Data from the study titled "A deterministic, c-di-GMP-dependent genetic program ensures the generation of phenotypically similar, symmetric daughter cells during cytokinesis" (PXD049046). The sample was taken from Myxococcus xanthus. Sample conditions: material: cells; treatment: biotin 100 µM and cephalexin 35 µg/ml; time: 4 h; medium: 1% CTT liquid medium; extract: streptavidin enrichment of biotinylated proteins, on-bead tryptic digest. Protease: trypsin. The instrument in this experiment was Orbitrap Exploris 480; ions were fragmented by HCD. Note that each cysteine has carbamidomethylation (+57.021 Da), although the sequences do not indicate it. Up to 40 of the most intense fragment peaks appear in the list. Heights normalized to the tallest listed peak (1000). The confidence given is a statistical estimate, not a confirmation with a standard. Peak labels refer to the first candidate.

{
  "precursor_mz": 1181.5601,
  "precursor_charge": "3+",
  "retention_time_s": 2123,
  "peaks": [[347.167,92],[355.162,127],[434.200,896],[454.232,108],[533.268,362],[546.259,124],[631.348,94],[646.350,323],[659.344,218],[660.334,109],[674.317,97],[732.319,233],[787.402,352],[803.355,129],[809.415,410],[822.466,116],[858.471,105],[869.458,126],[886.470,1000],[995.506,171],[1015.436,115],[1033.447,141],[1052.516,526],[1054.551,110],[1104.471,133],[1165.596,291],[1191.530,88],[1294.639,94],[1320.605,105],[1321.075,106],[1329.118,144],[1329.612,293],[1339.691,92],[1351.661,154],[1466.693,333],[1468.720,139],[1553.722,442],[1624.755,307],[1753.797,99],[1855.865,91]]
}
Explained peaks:
886.470	b8
434.200	y4
1052.516	y9
1553.722	y14
809.415	y7
533.268	y5
787.402	b7
1466.693	y13
646.350	y6
1624.755	y15
1329.612	y25^2 M+1
1165.596	y10
659.344	b6
995.506	y8
1351.661	y12
1329.118	y25^2
355.162	internal-PAGE
546.259	b5
1054.551	b10
454.232	internal-PAGEV
858.471	a8
1320.605	y25-NH3^2
1753.797	y16
631.348	a6
1294.639	y11
347.167	y3
1339.691	b13
Plausible peptides:
1) LVM[+15.9949]EGIQVPAGEVYDATEASN[+0.9840]GELGWYLVSDGR 99%
Elemental formula: C155H236N38O55S; Calculated mass: 3541.6559 Da; Bond coverage: 20 of 32; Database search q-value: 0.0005; Protein: NADH-quinone oxidoreductase subunit D (nuoD, Q1D8S7); Location: 336-368; Species: Myxococcus xanthus; Observed mass: 3541.658 Da